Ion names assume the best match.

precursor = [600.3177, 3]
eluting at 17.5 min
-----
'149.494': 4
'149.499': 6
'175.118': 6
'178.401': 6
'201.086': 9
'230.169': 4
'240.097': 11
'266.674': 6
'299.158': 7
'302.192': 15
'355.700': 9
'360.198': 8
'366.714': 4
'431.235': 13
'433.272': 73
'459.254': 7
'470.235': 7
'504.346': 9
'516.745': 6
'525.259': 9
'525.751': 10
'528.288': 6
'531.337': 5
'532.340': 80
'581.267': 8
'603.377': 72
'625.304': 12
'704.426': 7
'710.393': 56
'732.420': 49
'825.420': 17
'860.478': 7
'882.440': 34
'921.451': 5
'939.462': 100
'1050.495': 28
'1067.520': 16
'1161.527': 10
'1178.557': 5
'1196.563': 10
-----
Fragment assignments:
* 433.272 = b2+
* 504.346 = a3+
* 532.340 = b3+
* 603.377 = b4+
* 625.304 = y8-H2O++
* 1178.557 = y7-H2O+
* 1196.563 = y7+
Peptide call: (tmtpro)-GAVALGT(ph)NS(ph)LK(tmtpro) (confidence 0.85)
Mods: a TMTpro tag on the N-terminus, phosphorylation on T7, phosphorylation on S9 and a TMTpro tag on K11; Formula: C60[13C]14H131N15[15N]4O27P2; Monoisotopic mass: 1797.9288 Da; Matched intensity: 35%; Backbone bonds with an ion: 3 of 10; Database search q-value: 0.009; Protein match: Nck-associated protein 5-like (NCKAP5L, Q9HCH0); Residues: 727-737; Taxon: Homo sapiens; Precursor neutral mass: 1797.931 Da

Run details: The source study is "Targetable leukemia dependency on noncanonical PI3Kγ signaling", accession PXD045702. Sample organism: Homo sapiens. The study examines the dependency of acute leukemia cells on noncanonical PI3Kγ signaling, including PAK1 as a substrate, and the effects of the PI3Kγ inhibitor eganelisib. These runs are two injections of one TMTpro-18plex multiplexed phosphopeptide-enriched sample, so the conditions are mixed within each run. Protein digestion was performed with trypsin. Note that the data were acquired on Orbitrap Fusion Lumos with HCD fragmentation.